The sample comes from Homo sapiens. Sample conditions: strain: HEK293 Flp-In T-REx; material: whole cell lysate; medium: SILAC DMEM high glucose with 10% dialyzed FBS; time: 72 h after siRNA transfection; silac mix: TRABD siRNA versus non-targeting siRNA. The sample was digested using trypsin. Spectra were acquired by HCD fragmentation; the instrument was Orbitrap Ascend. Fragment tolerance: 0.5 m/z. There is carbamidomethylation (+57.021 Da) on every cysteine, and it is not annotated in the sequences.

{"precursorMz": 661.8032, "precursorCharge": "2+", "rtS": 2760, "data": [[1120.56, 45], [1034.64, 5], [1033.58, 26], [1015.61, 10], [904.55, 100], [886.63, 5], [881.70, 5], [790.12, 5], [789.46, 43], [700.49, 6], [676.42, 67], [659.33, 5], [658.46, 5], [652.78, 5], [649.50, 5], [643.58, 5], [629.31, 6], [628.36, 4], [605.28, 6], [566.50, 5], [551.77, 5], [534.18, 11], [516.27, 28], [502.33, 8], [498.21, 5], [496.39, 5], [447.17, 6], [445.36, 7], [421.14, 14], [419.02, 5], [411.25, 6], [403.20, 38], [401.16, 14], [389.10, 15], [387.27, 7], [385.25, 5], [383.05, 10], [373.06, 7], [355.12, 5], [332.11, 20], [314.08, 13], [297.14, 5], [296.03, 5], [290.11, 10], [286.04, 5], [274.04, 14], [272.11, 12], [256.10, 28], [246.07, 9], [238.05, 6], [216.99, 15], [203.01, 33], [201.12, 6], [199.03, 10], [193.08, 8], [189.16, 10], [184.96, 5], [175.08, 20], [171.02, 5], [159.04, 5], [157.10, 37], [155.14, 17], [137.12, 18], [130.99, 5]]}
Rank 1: SDSEDICLFTK(+8) [firm, 99%]
Molecular formula: C49[13C]6H87N11[15N]2O22S
Share of listed intensity explained: 63%
Bonds covered: 9 of 10
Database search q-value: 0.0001
Protein match: Ribosomal L1 domain-containing protein 1 (RSL1D1, O76021)
Protein positions: 90-100
Precursor neutral mass: 1321.592 Da
Order taken from the database: S1-D2
Identified fragments:
y7	904.55
y5	676.42
y9	1120.56
y6	789.46
y3	403.20
b2	203.01
y4	516.27
y2	256.10
y8	1033.58
a2	175.08
y1-H2O	137.12
y1	155.14
b4-H2O	401.16
b3-H2O	272.11
b5	534.18
b3	290.11
y8-H2O	1015.61
b6-H2O	629.31
precursor-H2O++	652.78
b2-H2O	184.96
y5-H2O	658.46
b4	419.02
y3-H2O	385.25
y8 13C	1034.64